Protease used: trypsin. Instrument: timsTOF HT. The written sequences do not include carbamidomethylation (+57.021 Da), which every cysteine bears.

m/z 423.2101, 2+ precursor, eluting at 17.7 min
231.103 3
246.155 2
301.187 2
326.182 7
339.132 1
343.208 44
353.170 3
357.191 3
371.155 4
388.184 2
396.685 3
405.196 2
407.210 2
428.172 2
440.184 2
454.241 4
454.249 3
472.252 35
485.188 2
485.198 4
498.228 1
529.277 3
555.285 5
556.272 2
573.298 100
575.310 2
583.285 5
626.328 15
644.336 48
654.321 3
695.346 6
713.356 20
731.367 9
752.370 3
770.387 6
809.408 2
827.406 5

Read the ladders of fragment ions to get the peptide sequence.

Precursor at m/z 423.2101 and 2+, hence neutral mass 844.406 Da.

Here is the y series, read from the C-terminus and starting from water plus a proton (19.018):
y2 246.155: +227.137 = a gap that may be A + R, or L/I + N, or Q + V (this step gives no order)
y3 343.208: +97.053 = P
y4 472.252: +129.044 = E
y5 573.298: +101.046 = T
y6 644.336: +71.038 = A
y7 731.367: +87.031 = S
Last y -> MH+ (whole peptide): 114.05 = a mass that would fit N, or G + G

Partial sequence: <gap 114.05>SATEP<gap 227.137>.

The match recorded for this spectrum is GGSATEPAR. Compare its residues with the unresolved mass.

GG weighs 114.043, for the gap of 114.05.
AR weighs 227.138, for the gap of 227.137.
Whole peptide: calculated 844.404 Da, measured 844.406.

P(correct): 99%
Peak annotations:
573.298 → y5
644.336 → y6
343.208 → y3
472.252 → y4
713.356 → y7-H2O
626.328 → y6-H2O
731.367 → y7
326.182 → y3-NH3
555.285 → y5-H2O
485.198 → b6-H2O
454.241 → y4-H2O
246.155 → y2
556.272 → y5-NH3